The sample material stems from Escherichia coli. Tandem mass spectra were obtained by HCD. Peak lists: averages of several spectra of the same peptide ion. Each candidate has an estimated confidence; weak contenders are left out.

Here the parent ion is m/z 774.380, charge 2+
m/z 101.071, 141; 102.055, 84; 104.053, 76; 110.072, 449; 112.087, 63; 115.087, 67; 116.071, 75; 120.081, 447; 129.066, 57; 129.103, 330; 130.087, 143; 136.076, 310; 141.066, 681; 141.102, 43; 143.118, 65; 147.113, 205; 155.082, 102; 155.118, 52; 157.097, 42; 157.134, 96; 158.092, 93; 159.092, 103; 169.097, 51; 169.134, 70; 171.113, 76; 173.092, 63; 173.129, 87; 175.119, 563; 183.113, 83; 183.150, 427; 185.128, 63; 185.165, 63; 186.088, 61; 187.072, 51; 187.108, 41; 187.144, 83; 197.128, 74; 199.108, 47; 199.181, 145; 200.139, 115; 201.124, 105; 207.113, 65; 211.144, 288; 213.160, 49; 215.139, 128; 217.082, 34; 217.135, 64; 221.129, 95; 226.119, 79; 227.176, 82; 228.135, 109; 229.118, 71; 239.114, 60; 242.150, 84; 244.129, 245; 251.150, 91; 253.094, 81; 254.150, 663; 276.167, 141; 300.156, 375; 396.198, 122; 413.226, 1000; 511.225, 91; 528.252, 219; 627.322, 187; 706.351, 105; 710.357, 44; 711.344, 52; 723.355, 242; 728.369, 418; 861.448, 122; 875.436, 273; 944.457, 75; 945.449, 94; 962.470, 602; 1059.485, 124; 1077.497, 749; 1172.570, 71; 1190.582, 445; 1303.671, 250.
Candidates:
  M(ox)PLLDSFTVDHTR - 0.99
Modified residues: oxidation on M1; Molecular formula: C67H106N18O22S; Calculated mass: 1546.7450 Da; Intensity explained: 57%; Backbone bonds with an ion: 11 of 12; Organism: Escherichia coli; Stretches of unproven order: M1-P2
Marked peaks: {"immonium M": 104.053, "immonium H": 110.072, "immonium R-NH3": 112.087, "immonium F": 120.081, "y1-NH3": 158.092, "internal-TV-CO": 173.129, "y1": 175.119, "internal-TV-H2O": 183.113, "internal-PL-CO": 183.150, "internal-LL-CO": 199.181, "internal-TV": 201.124, "internal-PL": 211.144, "internal-LL": 227.176, "internal-LD": 229.118, "internal-HT": 239.114, "internal-DH": 253.094, "y2": 276.167, "y3-NH3": 396.198, "y3": 413.226, "y4-NH3": 511.225, "y4": 528.252, "y5": 627.322, "y6-H2O": 710.357, "y6-NH3": 711.344, "y6": 728.369, "y7": 875.436, "y8-H2O": 944.457, "y8-NH3": 945.449, "y8": 962.470, "y9-H2O": 1059.485, "y9": 1077.497, "y10-H2O": 1172.570, "y10": 1190.582, "y11": 1303.671}